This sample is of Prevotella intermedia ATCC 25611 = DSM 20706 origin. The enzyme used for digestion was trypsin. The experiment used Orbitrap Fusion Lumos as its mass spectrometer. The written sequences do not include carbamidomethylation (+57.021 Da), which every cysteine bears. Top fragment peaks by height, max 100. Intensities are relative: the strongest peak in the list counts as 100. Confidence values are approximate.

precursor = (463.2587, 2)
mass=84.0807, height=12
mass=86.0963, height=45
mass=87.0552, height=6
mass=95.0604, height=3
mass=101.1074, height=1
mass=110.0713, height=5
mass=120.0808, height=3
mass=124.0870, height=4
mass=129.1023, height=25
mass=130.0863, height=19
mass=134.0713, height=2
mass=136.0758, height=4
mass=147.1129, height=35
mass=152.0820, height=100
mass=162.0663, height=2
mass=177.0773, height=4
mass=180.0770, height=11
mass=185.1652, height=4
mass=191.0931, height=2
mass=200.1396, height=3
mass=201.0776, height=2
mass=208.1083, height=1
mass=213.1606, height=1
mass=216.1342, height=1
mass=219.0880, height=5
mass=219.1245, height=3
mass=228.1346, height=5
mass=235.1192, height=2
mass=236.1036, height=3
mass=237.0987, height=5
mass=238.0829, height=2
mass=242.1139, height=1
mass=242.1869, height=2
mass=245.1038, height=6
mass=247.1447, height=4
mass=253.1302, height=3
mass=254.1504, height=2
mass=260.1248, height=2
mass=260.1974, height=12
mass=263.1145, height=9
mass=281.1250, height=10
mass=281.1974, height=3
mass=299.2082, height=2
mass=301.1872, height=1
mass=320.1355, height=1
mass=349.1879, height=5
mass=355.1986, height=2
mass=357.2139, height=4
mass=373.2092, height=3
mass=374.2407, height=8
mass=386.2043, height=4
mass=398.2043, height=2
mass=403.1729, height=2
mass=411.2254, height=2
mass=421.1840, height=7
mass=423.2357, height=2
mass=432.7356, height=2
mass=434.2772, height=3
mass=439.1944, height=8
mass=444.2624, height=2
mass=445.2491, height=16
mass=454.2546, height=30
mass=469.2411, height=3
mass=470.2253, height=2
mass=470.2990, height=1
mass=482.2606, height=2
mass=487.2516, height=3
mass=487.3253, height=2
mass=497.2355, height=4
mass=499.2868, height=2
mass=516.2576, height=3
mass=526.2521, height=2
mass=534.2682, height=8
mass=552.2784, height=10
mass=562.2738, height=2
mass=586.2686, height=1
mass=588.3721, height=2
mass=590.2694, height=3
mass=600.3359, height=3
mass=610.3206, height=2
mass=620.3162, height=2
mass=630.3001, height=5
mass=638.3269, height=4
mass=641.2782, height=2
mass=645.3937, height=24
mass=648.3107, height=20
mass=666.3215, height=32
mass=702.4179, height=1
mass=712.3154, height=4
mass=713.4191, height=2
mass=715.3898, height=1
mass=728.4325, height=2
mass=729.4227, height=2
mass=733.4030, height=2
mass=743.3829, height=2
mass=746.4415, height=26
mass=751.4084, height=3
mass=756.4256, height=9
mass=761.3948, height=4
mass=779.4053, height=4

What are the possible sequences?
* (+42.01)-HTGTLNIK 90%

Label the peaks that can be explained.
84.0807 imm(K-NH3), 86.0963 imm(L/I), 87.0552 imm(N), 101.1074 imm(K), 110.0713 imm(H), 129.1023 y1-H2O, 130.0863 y1-NH3, 147.1129 y1, 152.0820 a1, 180.0770 b1, 200.1396 internal LN-CO, 228.1346 internal LN, 242.1139 internal TGT-H2O, 242.1869 y2-H2O, 253.1302 a2, 260.1248 internal TGT, 260.1974 y2, 263.1145 b2-H2O, 281.1250 b2, 320.1355 b3-H2O, 357.2139 y3-NH3, 373.2092 internal TGTL, 374.2407 y3, 386.2043 internal GTLN, 421.1840 b4-H2O, 439.1944 b4, 454.2546 parent-H2O++, 470.2990 y4-NH3, 487.3253 y4, 534.2682 b5-H2O, 552.2784 b5, 588.3721 y5, 638.3269 a6, 645.3937 y6, 648.3107 b6-H2O, 666.3215 b6, 728.4325 y7-H2O, 746.4415 y7, 751.4084 a7, 761.3948 b7-H2O, 779.4053 b7

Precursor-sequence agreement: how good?
The calculated value is m/z 463.2587, and the resulting error is 0.0 ppm.